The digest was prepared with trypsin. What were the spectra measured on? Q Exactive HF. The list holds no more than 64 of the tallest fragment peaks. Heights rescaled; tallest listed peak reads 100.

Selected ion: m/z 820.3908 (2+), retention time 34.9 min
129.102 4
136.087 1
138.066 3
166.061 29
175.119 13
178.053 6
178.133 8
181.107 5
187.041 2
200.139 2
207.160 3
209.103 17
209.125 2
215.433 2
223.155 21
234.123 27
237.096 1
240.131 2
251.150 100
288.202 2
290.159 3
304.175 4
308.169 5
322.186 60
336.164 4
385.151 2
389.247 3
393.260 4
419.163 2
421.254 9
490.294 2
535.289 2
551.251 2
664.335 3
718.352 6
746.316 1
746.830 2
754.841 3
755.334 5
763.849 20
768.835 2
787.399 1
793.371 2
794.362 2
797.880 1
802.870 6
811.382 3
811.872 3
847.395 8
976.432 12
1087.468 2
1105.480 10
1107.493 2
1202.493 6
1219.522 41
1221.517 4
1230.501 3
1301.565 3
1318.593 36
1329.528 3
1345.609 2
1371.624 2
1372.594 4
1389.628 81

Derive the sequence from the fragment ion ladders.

Taking the precursor at m/z 820.3908 with its charge of 2+, we get a neutral mass of 1638.767 Da.

y series (read from the C-terminus; start 19.018, water plus a proton):
y1 175.119: +156.101 = R
y2 288.202: +113.083 = L/I
y3 389.247: +101.045 = T
y4 490.294: +101.047 = T
y5 718.352: +228.058 = C(+125.05)
y6 847.395: +129.043 = E
y7 976.432: +129.037 = E
y8 1105.480: +129.048 = E
y9 1219.522: +114.042 = N
y10 1318.593: +99.071 = V
y11 1389.628: +71.035 = A
From the final y ion to the whole peptide (MH+): 250.15 = a gap that fits H + L/I (order open)

With a proton (1.007) as the starting point, the b ladder from the N-terminus reads:
b2 251.150: +250.143 = a gap that fits H + L/I (order open)
b3 322.186: +71.036 = A
b4 421.254: +99.068 = V
b6 664.335: +243.081 = a gap that fits D + Q, or E + N, or G + W (order open)

So far the sequence reads {250.143}AVNEEEC(+125.05)TTLR, with masses in place of the unread parts. Read L as L or I.

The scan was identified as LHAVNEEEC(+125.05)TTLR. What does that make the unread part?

Gap 250.143 -> LH (250.143)
The peptide's calculated mass is 1638.767 Da.

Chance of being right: 99%
Peak annotations:
175.119 y1
181.107 int. HA-CO
209.103 int. HA
223.155 a2
251.150 b2
288.202 y2
304.175 b3-H2O
308.169 int. HAV
322.186 b3
389.247 y3
393.260 a4
421.254 b4
490.294 y4
664.335 b6
718.352 y5
754.841 y12-H2O^2
755.334 y12-NH3^2
763.849 y12^2
811.382 prec-H2O^2
811.872 prec-NH3^2
847.395 y6
976.432 y7
1087.468 y8-H2O
1105.480 y8
1202.493 y9-NH3
1219.522 y9
1301.565 y10-NH3
1318.593 y10
1371.624 y11-H2O
1372.594 y11-NH3
1389.628 y11